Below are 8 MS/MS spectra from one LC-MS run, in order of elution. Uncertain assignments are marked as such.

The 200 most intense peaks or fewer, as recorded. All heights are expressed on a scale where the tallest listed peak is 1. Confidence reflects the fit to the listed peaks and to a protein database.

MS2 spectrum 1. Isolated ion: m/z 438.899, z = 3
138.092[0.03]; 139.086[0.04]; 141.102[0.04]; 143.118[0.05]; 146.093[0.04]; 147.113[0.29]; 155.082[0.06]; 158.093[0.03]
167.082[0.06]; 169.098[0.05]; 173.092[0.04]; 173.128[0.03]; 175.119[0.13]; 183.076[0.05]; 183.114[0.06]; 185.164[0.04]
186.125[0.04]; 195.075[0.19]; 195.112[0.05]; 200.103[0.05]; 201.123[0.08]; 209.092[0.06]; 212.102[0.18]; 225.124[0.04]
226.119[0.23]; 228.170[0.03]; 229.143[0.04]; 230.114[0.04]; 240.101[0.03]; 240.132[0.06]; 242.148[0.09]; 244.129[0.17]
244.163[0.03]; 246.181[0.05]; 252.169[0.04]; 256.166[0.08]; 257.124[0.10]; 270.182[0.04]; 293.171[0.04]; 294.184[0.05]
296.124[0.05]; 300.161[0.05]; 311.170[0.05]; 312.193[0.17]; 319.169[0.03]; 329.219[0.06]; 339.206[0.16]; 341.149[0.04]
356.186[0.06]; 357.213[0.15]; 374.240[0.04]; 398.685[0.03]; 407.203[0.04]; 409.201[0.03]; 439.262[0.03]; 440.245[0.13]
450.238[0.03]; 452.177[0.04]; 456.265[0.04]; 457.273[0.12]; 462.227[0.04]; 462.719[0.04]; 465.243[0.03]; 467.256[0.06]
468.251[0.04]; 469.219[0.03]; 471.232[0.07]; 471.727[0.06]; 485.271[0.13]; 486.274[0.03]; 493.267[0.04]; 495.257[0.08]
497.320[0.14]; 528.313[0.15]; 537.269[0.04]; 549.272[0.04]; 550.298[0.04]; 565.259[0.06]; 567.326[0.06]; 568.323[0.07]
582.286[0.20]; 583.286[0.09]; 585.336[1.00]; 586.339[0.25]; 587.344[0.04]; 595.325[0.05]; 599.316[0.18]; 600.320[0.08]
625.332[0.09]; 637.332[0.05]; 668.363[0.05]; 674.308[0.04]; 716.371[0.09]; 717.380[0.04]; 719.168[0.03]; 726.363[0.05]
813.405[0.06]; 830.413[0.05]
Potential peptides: unknown

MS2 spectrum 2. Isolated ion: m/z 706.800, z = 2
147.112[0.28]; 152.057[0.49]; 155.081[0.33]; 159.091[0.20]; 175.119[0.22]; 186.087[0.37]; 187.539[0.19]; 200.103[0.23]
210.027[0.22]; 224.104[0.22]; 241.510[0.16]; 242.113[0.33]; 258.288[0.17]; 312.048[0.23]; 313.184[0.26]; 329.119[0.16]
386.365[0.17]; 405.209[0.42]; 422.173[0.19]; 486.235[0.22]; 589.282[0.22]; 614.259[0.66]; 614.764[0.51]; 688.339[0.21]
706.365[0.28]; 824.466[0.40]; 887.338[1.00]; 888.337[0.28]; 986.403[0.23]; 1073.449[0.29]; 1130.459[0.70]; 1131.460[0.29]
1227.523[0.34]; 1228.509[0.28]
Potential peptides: unknown

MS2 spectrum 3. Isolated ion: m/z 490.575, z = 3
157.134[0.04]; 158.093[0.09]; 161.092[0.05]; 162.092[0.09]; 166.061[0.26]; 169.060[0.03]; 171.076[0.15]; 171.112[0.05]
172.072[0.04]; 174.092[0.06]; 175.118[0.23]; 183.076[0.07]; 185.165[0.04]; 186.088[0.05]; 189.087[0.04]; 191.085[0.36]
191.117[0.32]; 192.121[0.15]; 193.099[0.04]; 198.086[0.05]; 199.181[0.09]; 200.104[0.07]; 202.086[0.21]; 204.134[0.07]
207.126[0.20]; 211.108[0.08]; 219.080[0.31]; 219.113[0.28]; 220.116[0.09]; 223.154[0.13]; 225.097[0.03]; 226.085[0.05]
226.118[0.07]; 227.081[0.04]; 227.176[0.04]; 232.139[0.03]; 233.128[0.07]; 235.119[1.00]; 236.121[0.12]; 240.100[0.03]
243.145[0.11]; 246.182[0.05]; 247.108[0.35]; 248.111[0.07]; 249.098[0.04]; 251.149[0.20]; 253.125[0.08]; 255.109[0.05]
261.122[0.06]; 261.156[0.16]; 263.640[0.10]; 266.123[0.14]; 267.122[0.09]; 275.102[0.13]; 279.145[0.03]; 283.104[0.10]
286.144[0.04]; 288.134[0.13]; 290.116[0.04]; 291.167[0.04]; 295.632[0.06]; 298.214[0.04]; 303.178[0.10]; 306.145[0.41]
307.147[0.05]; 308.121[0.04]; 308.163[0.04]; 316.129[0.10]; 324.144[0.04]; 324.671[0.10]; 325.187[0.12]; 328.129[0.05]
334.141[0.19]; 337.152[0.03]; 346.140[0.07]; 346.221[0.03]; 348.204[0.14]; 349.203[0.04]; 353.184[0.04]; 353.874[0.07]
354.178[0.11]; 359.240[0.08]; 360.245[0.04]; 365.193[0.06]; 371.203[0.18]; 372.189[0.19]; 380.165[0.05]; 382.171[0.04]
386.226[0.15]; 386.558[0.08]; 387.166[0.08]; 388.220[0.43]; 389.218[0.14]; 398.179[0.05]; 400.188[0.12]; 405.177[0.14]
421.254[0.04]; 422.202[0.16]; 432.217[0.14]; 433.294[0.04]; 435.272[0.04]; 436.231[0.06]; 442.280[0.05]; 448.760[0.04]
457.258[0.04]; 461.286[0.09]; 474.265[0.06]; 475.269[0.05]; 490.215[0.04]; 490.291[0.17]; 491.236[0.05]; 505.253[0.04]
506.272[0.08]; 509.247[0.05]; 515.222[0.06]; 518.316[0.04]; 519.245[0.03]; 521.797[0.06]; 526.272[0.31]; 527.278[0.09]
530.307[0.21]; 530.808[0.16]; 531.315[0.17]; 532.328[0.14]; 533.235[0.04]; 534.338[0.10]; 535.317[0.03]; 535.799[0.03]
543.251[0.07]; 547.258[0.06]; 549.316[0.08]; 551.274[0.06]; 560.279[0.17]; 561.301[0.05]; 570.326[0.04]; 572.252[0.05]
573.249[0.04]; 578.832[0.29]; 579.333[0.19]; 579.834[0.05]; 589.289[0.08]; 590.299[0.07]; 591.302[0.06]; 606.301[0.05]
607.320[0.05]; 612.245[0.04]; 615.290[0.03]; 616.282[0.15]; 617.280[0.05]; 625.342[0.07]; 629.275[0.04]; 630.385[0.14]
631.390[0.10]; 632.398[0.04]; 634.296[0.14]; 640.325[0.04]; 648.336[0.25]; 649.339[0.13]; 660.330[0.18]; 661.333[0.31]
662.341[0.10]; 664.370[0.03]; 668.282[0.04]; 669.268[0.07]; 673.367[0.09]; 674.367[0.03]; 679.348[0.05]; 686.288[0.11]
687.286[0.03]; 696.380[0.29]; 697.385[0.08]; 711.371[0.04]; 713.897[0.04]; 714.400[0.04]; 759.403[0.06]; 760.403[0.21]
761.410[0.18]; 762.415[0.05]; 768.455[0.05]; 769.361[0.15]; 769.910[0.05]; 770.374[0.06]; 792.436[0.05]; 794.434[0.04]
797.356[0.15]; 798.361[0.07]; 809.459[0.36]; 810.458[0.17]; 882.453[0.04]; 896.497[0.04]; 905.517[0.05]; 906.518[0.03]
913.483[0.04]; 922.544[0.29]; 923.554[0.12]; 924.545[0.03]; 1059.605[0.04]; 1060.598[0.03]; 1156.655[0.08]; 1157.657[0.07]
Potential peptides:
1) RAGDFSYLQEAGR: 90%
Calculated mass: 1468.7059 Da
Organism: Cupriavidus metallidurans
Stretches of unproven order: R1-D4
Peak labels: 175.118 y1, 560.279 y5, 769.361 a7, 797.356 b7, 616.282 b6-H2O, 634.296 b6, 432.217 y4, 400.188 b4, 303.178 y3, 158.093 y1-NH3, 673.367 y6, 798.361 b7 isotope, 543.251 y5-NH3, 547.258 b5, 606.301 a6, 617.280 b6-H2O isotope, 232.139 y2, 674.367 y6 isotope

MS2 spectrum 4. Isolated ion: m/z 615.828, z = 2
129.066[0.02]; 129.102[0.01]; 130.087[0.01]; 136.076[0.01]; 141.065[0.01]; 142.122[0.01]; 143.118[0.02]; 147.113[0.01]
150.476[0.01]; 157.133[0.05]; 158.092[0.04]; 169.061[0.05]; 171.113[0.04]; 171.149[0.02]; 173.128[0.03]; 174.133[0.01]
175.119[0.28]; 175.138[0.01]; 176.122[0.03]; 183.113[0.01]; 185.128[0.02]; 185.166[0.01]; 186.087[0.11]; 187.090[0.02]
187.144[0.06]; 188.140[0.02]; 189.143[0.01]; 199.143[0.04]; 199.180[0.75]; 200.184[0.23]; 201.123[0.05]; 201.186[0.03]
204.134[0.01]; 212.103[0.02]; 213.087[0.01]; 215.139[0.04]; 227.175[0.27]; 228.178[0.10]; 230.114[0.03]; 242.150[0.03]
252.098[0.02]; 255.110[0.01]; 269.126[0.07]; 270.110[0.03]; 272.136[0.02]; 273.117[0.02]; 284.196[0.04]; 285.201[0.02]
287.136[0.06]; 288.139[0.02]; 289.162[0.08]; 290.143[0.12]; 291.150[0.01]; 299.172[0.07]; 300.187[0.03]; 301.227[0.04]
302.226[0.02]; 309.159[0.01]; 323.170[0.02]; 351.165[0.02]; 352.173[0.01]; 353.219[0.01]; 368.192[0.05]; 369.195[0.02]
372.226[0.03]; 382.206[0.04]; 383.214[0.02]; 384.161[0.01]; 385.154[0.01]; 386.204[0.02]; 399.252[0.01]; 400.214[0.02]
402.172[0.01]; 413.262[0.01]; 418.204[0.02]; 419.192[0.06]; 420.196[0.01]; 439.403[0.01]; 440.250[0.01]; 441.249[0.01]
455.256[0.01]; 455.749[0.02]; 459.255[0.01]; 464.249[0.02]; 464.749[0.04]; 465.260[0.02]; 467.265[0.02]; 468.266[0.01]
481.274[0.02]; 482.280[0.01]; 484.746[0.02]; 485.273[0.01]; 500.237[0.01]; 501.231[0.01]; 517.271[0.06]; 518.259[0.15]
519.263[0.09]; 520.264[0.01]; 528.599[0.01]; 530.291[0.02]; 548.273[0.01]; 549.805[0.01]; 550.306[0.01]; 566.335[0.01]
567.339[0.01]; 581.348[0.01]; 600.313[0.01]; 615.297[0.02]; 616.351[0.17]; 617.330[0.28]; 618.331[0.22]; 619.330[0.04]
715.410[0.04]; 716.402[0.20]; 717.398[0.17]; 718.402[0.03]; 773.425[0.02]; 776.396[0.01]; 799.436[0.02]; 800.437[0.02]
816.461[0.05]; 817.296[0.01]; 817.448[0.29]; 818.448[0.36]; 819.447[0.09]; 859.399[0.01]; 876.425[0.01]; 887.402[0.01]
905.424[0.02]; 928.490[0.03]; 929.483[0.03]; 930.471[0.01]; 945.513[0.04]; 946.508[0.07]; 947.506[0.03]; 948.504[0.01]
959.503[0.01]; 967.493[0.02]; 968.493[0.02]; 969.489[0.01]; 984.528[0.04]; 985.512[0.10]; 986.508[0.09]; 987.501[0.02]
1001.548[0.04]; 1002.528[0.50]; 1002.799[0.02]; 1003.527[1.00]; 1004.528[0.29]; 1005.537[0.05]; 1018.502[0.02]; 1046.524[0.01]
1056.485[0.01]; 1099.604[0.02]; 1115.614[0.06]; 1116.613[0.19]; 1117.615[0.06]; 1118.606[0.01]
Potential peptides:
1) AIGLQSMASPAGK: 45%
Peak labels: 157.133 a2, 372.226 y4, 242.150 b3, 185.128 b2, 530.291 y6, 1046.524 y11, 129.102 y1-H2O, 859.399 y9-NH3, 130.087 y1-NH3, 204.134 y2, 147.113 y1, 876.425 y9, 459.255 y5
Likely also present: ILGQTVVVENR, 2+, precursor 614.36. Ions: 175.119 y1, 227.175 b2, 284.196 b3, 289.162 y2, 418.204 y3, 517.271 y4, 715.410 y6, 816.461 y7

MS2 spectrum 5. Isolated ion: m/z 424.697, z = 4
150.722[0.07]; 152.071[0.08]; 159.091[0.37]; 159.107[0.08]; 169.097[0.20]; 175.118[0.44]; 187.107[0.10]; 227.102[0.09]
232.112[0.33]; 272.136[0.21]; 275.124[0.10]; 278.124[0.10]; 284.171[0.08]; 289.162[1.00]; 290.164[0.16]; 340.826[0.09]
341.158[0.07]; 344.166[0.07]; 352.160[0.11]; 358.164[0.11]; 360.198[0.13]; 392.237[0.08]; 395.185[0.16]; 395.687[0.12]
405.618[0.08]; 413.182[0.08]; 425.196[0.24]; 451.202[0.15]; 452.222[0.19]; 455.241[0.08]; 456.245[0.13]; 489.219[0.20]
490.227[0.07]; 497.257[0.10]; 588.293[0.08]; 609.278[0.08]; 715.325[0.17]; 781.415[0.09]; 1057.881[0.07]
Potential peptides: unknown

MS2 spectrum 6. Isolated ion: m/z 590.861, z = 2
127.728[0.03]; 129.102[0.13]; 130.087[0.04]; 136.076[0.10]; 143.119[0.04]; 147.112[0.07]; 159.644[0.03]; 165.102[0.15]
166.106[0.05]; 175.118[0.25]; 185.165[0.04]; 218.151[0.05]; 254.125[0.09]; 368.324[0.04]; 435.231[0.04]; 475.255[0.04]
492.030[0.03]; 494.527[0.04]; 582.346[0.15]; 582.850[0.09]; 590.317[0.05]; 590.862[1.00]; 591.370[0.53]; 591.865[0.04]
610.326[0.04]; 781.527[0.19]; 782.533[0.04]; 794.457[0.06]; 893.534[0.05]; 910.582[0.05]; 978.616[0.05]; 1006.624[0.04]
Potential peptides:
1) NREPILAVLR: 95%
Calculated mass: 1179.7088 Da
Organism: Cupriavidus metallidurans
Stretches of unproven order: N1-R2, P4-I5, L6-A7
Peak labels: 590.862 parent^2, 175.118 y1, 781.527 y7, 582.346 parent-NH3^2, 582.850 parent-NH3^2 isotope, 254.125 b2-NH3, 794.457 b7, 893.534 b8, 978.616 a9, 910.582 y8, 1006.624 b9, 610.326 b5, 782.533 y7 isotope

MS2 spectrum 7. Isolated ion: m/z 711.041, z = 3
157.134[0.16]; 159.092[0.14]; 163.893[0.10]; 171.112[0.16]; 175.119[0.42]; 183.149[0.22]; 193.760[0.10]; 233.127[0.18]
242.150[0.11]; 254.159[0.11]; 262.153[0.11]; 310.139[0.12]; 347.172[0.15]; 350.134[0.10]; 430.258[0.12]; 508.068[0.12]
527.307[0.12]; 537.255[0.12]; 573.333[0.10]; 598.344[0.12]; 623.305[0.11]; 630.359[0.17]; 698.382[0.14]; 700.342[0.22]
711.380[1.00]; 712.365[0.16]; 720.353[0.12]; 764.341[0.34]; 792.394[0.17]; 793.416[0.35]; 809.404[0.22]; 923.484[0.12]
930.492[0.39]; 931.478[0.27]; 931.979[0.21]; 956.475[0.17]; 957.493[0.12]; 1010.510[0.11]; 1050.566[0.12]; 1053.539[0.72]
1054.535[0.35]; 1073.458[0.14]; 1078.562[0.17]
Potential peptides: unidentified

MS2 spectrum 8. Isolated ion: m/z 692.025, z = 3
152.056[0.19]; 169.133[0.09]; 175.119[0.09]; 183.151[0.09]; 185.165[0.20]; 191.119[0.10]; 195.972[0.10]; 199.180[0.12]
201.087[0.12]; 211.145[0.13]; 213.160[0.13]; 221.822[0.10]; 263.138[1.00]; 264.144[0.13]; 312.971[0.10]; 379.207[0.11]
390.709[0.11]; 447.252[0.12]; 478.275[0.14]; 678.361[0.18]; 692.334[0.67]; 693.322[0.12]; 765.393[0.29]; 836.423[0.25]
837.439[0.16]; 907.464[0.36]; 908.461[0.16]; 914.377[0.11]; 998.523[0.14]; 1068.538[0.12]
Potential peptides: none found

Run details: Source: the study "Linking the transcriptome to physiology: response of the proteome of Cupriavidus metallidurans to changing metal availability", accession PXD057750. Sampled organism(s): Cupriavidus metallidurans CH34. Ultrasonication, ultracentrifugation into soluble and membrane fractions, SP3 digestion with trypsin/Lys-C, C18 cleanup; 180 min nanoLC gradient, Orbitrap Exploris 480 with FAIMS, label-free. Sample details: medium: Tris-buffered mineral salt medium with sodium gluconate. The enzyme used for digestion was trypsin. MS instrument: Orbitrap Exploris 480 | fragmentation: HCD.